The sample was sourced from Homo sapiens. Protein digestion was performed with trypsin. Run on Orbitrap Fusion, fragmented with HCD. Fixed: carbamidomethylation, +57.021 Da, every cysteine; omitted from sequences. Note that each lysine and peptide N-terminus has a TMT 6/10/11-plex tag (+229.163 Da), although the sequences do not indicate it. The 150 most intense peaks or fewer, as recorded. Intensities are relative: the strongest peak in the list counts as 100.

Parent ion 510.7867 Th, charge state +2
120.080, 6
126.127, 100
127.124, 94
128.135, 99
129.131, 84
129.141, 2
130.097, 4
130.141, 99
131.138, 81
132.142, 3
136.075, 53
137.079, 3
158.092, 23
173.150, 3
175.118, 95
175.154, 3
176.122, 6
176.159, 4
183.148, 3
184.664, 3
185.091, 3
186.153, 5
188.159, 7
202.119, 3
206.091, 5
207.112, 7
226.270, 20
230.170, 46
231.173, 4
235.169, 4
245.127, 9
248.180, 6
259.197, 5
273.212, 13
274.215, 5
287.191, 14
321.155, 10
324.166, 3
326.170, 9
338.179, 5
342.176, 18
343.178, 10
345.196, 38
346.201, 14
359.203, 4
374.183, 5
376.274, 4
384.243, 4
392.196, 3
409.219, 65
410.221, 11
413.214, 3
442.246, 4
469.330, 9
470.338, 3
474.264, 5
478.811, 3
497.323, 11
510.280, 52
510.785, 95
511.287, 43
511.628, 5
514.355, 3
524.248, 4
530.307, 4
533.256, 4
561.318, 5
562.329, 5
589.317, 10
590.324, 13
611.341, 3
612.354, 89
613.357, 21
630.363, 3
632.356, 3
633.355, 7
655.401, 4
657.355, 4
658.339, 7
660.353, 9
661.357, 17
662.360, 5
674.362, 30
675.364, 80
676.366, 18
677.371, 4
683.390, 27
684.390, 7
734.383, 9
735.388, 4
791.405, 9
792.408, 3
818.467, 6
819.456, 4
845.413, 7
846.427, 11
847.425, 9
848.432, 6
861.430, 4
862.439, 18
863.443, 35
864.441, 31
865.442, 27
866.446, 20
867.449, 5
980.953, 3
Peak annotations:
  175.12 y1
  338.18 y2
  409.22 y3
  524.25 y4
  734.38 y6
  287.19 b1
  384.24 b2
  497.32 b3
  612.35 b4
  683.39 b5
  158.09 y1-NH3
  321.16 y2-NH3
  392.20 y3-NH3
  259.20 a1
  469.33 a3
  510.79 precursor^2
  326.17 internal-PLD
  136.08 immonium Y
  230.17 whole tag
  126.13 reporter
  127.12 reporter
  128.14 reporter
  129.13 reporter
  129.14 reporter
  130.14 reporter
  131.14 reporter
  132.14 reporter 13C
  137.08 immonium Y 13C
  176.12 y1 13C
  231.17 whole tag 13C
  410.22 y3 13C
  511.29 precursor^2 13C
  613.36 b4 13C
  684.39 b5 13C
  735.39 y6 13C
ID: GPLDAYR
Reliability: confident, 99%
Bonds covered: 6 of 6
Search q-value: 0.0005
From protein: Peroxisomal acyl-coenzyme A oxidase 3 (ACOX3, O15254)
Residues: 19-25
Protein's organism: Homo sapiens
Measured neutral mass: 1019.559 Da